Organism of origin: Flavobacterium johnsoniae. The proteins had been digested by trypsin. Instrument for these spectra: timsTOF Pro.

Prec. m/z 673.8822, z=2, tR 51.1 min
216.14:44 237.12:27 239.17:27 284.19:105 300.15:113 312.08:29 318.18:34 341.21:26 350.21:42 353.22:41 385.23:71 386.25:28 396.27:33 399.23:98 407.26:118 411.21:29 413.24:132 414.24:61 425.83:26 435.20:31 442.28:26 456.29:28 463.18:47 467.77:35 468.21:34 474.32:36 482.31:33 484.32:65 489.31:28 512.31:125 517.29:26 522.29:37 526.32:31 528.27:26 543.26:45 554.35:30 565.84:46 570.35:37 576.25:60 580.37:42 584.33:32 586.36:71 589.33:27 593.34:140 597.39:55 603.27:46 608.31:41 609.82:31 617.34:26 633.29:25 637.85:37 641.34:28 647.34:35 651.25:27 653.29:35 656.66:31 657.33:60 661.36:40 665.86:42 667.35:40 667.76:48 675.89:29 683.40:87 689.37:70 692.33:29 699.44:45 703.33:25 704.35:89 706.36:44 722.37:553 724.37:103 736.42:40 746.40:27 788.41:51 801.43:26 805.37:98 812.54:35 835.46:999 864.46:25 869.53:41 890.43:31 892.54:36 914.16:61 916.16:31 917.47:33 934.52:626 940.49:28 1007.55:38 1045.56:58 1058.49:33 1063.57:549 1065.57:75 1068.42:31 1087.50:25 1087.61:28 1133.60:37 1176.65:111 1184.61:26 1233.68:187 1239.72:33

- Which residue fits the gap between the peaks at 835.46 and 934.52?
  The peaks are 99.06 apart, matching valine (V) with residue mass 99.07.

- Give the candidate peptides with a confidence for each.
  IGIEVIEADFIK
Reliability: secure

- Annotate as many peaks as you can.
  407.26 y3 +FIK | 522.29 y4 +D | 593.34 y5 +A | 722.37 y6 +E | 835.46 y7 +I | 934.52 y8 +V | 467.77 y8 2+ | 1063.57 y9 +E | 1176.65 y10 +I | 1233.68 y11 +G | 617.34 y11 2+ | 284.19 b3 +IGI | 413.24 b4 +E | 512.31 b5 +V | 940.49 b9 | 704.35 y6-H2O | 1045.56 y9-H2O | 736.42 b7-H2O | 484.32 a5 | 300.15 int. GIE | 399.23 int. GIEV | 463.18 int. EADF

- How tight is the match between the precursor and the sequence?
  m/z (calc) = 673.8819; error = +0.4 ppm.